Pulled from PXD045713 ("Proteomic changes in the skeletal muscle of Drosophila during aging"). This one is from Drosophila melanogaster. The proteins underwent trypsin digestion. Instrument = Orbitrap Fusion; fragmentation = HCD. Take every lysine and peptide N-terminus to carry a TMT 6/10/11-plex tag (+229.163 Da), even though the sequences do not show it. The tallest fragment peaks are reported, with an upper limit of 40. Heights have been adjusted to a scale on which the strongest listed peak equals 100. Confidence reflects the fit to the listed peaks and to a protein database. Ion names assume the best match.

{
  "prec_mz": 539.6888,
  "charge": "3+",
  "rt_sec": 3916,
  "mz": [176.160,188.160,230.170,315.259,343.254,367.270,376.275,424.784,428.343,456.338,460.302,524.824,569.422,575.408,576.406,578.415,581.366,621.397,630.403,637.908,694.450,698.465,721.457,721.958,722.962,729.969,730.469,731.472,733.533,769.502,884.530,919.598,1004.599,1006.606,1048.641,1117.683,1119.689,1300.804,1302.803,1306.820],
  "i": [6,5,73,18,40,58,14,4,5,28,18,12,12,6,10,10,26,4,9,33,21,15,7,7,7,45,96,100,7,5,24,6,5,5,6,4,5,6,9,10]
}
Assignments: 376.275 -> y1; 733.533 -> y2; 367.270 -> y2^2+; 424.784 -> y3^2+; 919.598 -> y4; 460.302 -> y4^2+; 1048.641 -> y5; 524.824 -> y5^2+; 581.366 -> y6^2+; 637.908 -> y7^2+; 343.254 -> b1; 456.338 -> b2; 569.422 -> b3; 698.465 -> b4; 769.502 -> b5; 884.530 -> b6; 621.397 -> b7^2+; 315.259 -> a1; 428.343 -> a2; 230.170 -> intact tag
First choice: LIIEADKK (very high)
Modifications: only the fixed ones; Molecular formula: C66[13C]12H136N13[15N]3O19; Error: -2.2 ppm; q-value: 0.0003